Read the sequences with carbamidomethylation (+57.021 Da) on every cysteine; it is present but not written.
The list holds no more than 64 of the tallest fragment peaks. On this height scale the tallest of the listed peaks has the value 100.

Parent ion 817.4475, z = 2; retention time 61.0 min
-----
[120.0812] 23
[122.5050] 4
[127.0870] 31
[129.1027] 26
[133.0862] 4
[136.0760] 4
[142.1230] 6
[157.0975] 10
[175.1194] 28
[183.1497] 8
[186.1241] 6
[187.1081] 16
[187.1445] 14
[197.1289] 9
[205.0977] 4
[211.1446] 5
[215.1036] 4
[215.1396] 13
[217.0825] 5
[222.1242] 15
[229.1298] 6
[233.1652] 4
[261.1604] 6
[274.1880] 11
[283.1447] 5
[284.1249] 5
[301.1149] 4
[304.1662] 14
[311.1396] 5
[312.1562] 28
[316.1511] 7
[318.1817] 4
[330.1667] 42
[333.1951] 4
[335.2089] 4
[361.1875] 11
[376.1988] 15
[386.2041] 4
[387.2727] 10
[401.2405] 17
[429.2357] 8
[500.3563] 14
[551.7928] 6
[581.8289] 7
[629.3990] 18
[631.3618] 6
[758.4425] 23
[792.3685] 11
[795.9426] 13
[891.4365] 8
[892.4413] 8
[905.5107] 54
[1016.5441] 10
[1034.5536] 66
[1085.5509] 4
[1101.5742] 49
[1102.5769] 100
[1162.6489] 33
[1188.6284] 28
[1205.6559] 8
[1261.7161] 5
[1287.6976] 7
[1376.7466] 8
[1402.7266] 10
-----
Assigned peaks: 1034.5536 (y8), 905.5107 (y7), 330.1667 (b3), 312.1562 (b3-H2O), 1188.6284 (y9-NH3), 175.1194 (y1), 758.4425 (y6), 120.0812 (F immonium), 629.3990 (y5), 401.2405 (a4), 187.1081 (int. DV-CO), 187.1445 (a2), 500.3563 (y4), 215.1396 (b2), 274.1880 (y2), 387.2727 (y3), 1016.5441 (y8-H2O), 1402.7266 (y11-NH3), 197.1289 (b2-H2O), 429.2357 (b4), 1205.6559 (y9), 316.1511 (int. TDV), 1287.6976 (y10-NH3), 217.0825 (int. TD), 215.1036 (int. DV), 386.2041 (int. DVK[Carbamyl])
Proposed sequence: LTDVK[Carbamyl]EFEELIVR - high, 90%
Modified residues: carbamylation on K5
Chemical formula: C73H120N18O24
Calculated monoisotopic mass: 1632.8723 Da
Precursor mass error: +5.0 ppm
Matched intensity: 50%
Protein match: Multidrug efflux system protein (acrB, A0A0S4KMK0)
Location: 242-254
Organism: Candidatus Nitrospira
Observed mass: 1632.880 Da
Stretches of unproven order: L1-T2

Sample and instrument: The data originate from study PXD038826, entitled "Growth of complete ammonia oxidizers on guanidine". Material from Candidatus Nitrospira inopinata was analysed. Cleaved with trypsin. Note that the data were acquired on Q Exactive HF with HCD fragmentation.